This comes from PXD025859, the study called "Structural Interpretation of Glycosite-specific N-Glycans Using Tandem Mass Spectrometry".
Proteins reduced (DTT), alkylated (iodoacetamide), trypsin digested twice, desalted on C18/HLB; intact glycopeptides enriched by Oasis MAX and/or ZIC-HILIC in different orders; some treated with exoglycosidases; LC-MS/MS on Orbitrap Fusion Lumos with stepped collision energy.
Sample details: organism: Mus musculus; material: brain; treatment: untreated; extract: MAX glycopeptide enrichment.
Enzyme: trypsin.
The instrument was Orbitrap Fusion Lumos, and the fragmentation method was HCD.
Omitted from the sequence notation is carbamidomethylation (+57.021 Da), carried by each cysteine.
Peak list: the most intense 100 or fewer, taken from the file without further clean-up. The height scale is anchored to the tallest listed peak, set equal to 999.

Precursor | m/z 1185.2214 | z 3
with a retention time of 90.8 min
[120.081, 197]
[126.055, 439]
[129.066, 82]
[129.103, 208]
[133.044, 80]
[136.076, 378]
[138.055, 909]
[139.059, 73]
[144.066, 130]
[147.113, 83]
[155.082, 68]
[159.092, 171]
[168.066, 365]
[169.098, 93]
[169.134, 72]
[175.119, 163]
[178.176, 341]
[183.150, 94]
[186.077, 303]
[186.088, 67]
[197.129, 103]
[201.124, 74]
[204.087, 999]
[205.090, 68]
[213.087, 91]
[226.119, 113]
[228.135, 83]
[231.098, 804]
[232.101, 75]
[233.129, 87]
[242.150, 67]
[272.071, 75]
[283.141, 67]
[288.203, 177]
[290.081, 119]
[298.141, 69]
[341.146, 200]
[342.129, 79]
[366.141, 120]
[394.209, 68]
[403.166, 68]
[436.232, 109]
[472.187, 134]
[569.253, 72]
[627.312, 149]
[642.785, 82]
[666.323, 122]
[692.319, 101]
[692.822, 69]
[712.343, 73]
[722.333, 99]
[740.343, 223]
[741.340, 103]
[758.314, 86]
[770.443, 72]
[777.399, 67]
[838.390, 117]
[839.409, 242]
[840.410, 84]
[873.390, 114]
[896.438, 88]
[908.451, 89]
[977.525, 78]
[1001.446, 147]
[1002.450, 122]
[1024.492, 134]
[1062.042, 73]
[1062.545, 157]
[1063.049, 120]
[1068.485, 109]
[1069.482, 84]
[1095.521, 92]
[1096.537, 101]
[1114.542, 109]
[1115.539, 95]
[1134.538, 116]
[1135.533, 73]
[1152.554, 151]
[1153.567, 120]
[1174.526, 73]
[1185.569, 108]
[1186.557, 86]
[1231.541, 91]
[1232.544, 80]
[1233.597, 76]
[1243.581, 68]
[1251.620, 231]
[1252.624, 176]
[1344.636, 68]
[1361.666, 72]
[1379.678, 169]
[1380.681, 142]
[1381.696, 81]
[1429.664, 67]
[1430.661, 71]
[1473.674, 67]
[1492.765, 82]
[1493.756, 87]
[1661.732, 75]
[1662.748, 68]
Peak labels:
133.044  Imm-C(cam)
136.076  Imm-Y
159.092  Imm-W
213.087  y2-H2O
228.135  int(AGV)
231.098  y2
232.101  y2 13C
272.071  b2-H2O
290.081  b2
341.146  y3-H2O
342.129  y3-NH3
403.166  b3
436.232  int(HGIQ)
472.187  b4-H2O
666.323  y6
712.343  a6
722.333  b6-H2O
740.343  b6
741.340  b6 13C
839.409  b7
840.410  b7 13C
896.438  b8
908.451  y8
1024.492  b9
1068.485  y9
1069.482  y9 13C
1095.521  b10
1134.538  b11-H2O
1135.533  b11-H2O 13C
1152.554  b11
1153.567  b11 13C
1231.541  y10
1232.544  y10 13C
1233.597  b12-H2O
1243.581  b22(2+)
1251.620  b12
1252.624  b12 13C
1344.636  y11
1361.666  b13-H2O
1379.678  b13
1380.681  b13 13C
1381.696  b13 13C2
1473.674  y12
1492.765  b14
1493.756  b14 13C
Hits:
- ECISIHVGQAGVQIGNACWELYCLEHGIQPD (near certain, 99%)
Elemental formula: C153H233N43O49S3 | Precursor mass error: +5.6 ppm | Backbone bonds with an ion: 18 of 30 | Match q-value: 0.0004 | Termini: one end was not made by the enzyme